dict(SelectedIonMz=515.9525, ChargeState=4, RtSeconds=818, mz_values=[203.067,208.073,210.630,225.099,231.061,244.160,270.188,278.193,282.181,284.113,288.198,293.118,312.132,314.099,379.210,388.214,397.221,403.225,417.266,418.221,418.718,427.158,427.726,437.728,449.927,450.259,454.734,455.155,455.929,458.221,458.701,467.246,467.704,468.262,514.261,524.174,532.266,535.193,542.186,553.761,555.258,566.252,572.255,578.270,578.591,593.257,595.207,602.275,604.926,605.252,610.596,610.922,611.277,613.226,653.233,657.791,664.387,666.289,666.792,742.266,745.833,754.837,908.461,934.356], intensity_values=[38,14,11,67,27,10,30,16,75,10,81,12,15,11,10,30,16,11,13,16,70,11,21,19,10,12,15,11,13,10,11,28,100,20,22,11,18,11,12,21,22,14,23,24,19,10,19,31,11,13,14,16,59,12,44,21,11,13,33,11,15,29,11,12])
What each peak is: y2 288.198 | y3 403.225 | y4 532.266 | y5 664.387 | y6++ 397.221 | y7 908.461 | y7++ 454.734 | y15+++ 610.922 | b2 231.061 | b4 455.155 | b5 542.186 | b6 613.226 | b7 742.266 | y2-H2O 270.188 | y4-H2O 514.261 | y6-H2O++ 388.214 | y9-H3PO4++ 553.761 | y10-H3PO4++ 611.277 | y13-H3PO4++ 754.837 | b5-H2O 524.174 | b6-H2O 595.207 | a2 203.067 | a4 427.158 | int SHS 312.132
Top candidate: DDSHSAEDS[+79.9663]EDEK[+4.0251]EDHK[+4.0251] [almost certain]
Calculated mass: 2059.7731 Da
Share of listed intensity explained: 37%
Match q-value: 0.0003
Protein: Nuclear ubiquitous casein and cyclin-dependent kinase substrate 1 (NUCKS1, Q9H1E3)
Organism: Homo sapiens
Precursor neutral mass: 2059.781 Da

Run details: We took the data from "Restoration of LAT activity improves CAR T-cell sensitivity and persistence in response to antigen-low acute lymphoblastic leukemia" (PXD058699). The sample derives from Homo sapiens. Conditions of this sample: strain: Jurkat (CD22BBz CAR clone) co-incubated with NALM6; material: cells; time: 15 min co-incubation; extract: phosphopeptides (TiO2 and Fe-NTA enrichment); fraction: high pH fraction 11. The digesting enzyme was trypsin. Fragmentation: HCD; instrument: Q Exactive HF-X.